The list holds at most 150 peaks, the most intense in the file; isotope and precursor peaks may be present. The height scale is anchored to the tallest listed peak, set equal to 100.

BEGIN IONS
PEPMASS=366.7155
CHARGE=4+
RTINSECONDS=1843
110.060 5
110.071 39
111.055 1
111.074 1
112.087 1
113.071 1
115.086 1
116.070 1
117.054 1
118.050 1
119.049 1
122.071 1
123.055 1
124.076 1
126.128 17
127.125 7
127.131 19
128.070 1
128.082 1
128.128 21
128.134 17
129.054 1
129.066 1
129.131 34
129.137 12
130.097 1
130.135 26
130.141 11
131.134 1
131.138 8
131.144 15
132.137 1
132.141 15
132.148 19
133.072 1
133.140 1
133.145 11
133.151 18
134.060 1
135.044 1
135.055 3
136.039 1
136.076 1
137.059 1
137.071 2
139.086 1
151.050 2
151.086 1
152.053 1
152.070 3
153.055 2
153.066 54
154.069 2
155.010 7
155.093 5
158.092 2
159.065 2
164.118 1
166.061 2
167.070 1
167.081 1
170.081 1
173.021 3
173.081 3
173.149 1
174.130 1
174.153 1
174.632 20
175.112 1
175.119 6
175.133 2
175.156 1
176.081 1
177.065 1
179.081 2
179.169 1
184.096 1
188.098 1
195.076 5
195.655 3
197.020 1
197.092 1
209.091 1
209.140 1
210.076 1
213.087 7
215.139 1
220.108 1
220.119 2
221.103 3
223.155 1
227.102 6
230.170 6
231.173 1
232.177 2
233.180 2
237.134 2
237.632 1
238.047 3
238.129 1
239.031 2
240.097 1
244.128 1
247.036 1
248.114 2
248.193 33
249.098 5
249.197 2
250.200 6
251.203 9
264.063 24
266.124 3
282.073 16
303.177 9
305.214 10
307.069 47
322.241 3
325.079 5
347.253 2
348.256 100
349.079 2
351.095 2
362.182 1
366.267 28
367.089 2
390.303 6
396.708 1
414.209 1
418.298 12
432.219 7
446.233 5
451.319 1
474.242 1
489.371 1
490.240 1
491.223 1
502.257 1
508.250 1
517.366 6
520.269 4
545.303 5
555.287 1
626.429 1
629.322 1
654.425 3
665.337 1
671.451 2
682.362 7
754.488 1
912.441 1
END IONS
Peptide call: [TMTpro]-IVHQHLEQR [0.99]
Modified residues: a TMTpro tag on the N-terminus | Formula: C58[13C]7H107N19[15N]2O17 | Calculated mass: 1462.8329 Da | Error: -0.0 ppm | Matched intensity: 42% | Backbone bonds with an ion: 8 of 8 | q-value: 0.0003 | Protein: Ermin (Ermn, Q5RJL0) | Position in protein: 133-141 | Organism: Rattus norvegicus | Measured neutral mass: 1462.833 Da | Stretches of unproven order: none
Fragment assignments:
- immonium H, 110.071
- immonium H iso1, 111.074
- immonium R-NH3, 112.087
- reporter, 126.128
- reporter, 127.125
- reporter, 127.131
- reporter, 128.128
- reporter, 128.134
- reporter, 129.131
- reporter, 129.137
- reporter, 130.135
- reporter, 130.141
- reporter, 131.134
- reporter, 131.138
- reporter, 131.144
- reporter, 132.137
- reporter, 132.141
- reporter, 132.148
- reporter, 133.140
- reporter, 133.145
- reporter, 133.151
- y1-NH3, 158.092
- y1, 175.119
- y2, 303.177
- intact tag, 305.214
- a1, 390.303
- y6-H2O(2+), 396.708
- y3-H2O, 414.209
- b1, 418.298
- y3, 432.219
- y7(2+), 474.242
- a2, 489.371
- b2, 517.366
- y4, 545.303
- a3, 626.429
- b3, 654.425
- y5-NH3, 665.337
- y5, 682.362

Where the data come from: The biological material was derived from Rattus norvegicus. The protease here was trypsin. Source instrument: Q Exactive HF.